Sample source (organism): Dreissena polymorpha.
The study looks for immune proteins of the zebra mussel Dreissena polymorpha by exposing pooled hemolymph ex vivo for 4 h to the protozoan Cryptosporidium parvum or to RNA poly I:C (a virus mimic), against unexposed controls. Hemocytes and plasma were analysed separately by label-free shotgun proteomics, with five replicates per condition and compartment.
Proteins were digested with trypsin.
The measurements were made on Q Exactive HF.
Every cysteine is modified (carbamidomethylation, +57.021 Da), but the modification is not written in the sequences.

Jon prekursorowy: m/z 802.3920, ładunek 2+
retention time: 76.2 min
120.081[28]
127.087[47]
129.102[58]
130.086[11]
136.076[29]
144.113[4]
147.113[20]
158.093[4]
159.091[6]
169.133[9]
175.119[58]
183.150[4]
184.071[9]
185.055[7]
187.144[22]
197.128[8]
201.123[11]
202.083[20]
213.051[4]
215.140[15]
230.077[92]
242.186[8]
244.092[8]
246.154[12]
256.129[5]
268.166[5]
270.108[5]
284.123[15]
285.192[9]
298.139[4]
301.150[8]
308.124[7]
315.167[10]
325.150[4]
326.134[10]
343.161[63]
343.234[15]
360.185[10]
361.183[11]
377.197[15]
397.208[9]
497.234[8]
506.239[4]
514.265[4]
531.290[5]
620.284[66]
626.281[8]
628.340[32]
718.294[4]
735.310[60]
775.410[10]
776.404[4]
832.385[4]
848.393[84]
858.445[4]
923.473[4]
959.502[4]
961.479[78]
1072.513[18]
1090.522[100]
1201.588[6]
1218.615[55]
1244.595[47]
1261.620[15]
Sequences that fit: {"NDIK(carb)ELLDNEMAR": 0.90}
Modified residues: carbamylation on K4
Molecular formula: C65H110N20O25S
Error: +1.4 ppm
Share of listed intensity explained: 61%
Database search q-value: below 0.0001
From protein: C-type lectin domain-containing protein (DPMN_120868, A0A9D4GPR0)
Protein positions: 129-141
Neutral mass: 1602.769 Da
Peak identities: 175.119 -> y1, 246.154 -> y2, 377.197 -> y3, 506.239 -> y4, 620.284 -> y5, 735.310 -> y6, 848.393 -> y7, 961.479 -> y8, 1090.522 -> y9, 1261.620 -> y10, 230.077 -> b2, 343.161 -> b3, 514.265 -> b4, 158.093 -> y1-NH3, 1072.513 -> y9-H2O, 1244.595 -> y10-NH3, 213.051 -> b2-NH3, 325.150 -> b3-H2O, 326.134 -> b3-NH3, 497.234 -> b4-NH3, 626.281 -> b5-NH3, 202.083 -> a2, 315.167 -> a3, 244.092 -> NE internal, 285.192 -> IK(carb) internal, 301.150 -> K(carb)E internal